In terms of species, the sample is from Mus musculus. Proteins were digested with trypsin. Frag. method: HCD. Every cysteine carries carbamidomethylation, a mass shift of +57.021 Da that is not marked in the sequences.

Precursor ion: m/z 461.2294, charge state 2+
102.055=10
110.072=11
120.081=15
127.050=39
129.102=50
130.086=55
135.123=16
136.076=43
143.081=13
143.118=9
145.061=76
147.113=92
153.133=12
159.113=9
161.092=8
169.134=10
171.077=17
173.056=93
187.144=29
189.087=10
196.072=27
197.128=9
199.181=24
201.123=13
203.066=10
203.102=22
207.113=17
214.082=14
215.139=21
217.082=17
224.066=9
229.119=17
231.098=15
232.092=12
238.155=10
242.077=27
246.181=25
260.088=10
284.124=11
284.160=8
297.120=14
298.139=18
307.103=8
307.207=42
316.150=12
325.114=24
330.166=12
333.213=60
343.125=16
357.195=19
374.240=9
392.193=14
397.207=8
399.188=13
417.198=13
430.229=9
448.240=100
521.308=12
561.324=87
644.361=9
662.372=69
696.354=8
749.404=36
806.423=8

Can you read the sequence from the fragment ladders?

The precursor ion (m/z 461.2294, charge 2+) has a neutral mass of 920.444 Da.

y ladder, starting at 19.018 for water plus a proton, read from the C-terminus:
y1 147.113: +128.095 = K
y2 246.181: +99.068 = V
y3 333.213: +87.032 = S
y4 448.240: +115.027 = D
y5 561.324: +113.084 = L/I
y6 662.372: +101.048 = T
y7 749.404: +87.032 = S
y8 806.423: +57.019 = G
How far from the last y ion to MH+? 115.03 = D

b ions in order from the N-terminus, measured from a proton (1.007):
b2 173.056: +172.049 = a gap that may be D + G (this step gives no order)
b3 260.088: +87.032 = S

Result: DGSTIDSVK, 920.445 Da (calculated). The ladders do not distinguish L from I.

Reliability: 0.99
Fragment annotation:
y1-H2O 129.10
y1-NH3 130.09
a2 145.06
y1 147.11
ST-CO internal 161.09
ST-H2O internal 171.08
b2 173.06
TI-CO internal 187.14
ST internal 189.09
TI-H2O internal 197.13
ID-CO internal 201.12
DS internal 203.07
TI internal 215.14
ID internal 229.12
a3 232.09
b3-H2O 242.08
y2 246.18
b3 260.09
IDS-H2O internal 298.14
IDS internal 316.15
TID internal 330.17
y3 333.21
b4-H2O 343.13
STID internal 417.20
y4-H2O 430.23
y4 448.24
y5 561.32
y6-H2O 644.36
y6 662.37
y7 749.40
y8 806.42